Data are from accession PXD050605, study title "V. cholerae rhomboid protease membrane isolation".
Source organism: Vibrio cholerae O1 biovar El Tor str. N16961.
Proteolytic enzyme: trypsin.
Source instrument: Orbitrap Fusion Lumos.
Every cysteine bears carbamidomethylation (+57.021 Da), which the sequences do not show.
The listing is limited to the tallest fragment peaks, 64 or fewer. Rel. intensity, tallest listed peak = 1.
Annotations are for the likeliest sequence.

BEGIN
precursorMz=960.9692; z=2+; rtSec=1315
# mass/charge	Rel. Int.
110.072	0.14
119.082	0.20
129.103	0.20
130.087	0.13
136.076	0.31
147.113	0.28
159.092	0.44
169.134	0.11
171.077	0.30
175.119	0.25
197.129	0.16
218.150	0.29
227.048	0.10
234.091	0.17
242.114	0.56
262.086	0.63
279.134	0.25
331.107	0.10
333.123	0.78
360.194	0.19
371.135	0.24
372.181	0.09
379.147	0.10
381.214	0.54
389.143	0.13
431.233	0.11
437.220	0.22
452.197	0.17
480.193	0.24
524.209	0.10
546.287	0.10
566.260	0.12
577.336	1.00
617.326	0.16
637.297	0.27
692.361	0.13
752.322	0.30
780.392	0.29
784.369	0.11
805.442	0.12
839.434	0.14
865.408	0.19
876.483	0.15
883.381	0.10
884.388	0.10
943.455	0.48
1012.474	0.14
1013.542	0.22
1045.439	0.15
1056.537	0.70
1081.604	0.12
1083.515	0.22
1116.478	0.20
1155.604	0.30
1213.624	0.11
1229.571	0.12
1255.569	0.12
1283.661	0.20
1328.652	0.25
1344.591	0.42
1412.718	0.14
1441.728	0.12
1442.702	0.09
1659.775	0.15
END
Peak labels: {"y1 +K": 147.113, "y2 +A": 218.150, "y3 +Y": 381.214, "y5 +PV": 577.336, "y6 +D": 692.361, "y7 +L": 805.442, "y8 +A": 876.483, "y9 +H": 1013.542, "y11 +AE": 1213.624, "y12 +D": 1328.652, "y13 +I": 1441.728, "b2 +TC": 262.086, "b3 +A": 333.123, "b4 +F": 480.193, "b9": 1045.439, "b10 +A": 1116.478, "b11 +L": 1229.571, "b12 +D": 1344.591, "y1-H2O": 129.103, "y1-NH3": 130.087, "a2": 234.091, "a4": 452.197, "int. PV-CO": 169.134, "int. PV": 197.129, "int. PVY": 360.194, "int. CAF": 379.147, "int. PVYA": 431.233, "H immonium": 110.072, "Y immonium": 136.076}
Candidate sequences: {"TCAFIDAEHALDPVYAK": "fairly confident, 90%"}
Modifications: only the fixed ones
Mass error: +7.9 ppm
Matched intensity: 50%
Bonds covered: 13 of 16
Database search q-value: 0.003
Species: Vibrio cholerae
Residues whose order the peaks leave open: T1-C2, A7-E8, P13-V14